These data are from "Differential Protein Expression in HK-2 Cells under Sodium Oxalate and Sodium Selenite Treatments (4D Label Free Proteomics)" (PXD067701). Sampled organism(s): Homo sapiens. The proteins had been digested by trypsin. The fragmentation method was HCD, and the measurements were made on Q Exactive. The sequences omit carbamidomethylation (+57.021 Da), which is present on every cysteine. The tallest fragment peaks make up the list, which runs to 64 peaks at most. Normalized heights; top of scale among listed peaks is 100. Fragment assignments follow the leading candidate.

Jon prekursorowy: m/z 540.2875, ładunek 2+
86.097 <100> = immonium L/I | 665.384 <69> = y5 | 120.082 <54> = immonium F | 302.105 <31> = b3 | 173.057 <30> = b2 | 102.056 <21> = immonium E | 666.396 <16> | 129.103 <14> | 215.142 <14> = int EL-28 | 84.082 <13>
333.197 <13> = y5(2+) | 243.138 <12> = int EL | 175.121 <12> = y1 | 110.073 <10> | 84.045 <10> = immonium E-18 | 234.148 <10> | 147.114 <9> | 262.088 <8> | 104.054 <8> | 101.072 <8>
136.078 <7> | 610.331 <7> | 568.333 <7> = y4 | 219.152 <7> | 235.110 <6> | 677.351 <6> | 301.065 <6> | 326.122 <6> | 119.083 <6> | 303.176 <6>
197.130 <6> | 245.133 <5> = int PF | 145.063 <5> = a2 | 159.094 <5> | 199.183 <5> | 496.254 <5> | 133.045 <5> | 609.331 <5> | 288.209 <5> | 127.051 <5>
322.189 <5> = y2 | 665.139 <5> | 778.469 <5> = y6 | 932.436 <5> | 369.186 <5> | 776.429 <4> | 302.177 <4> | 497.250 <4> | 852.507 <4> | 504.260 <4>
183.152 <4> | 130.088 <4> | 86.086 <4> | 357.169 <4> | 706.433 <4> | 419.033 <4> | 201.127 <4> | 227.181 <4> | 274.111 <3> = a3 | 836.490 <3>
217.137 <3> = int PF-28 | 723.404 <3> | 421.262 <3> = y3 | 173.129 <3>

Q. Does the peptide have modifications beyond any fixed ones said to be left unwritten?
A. No modification to report.

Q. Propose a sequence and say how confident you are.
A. GDELPFVFR
ID confidence: almost certain
Next best: n/a

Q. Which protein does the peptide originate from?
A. Cocaine esterase (CES2, O00748), residues 458 to 466.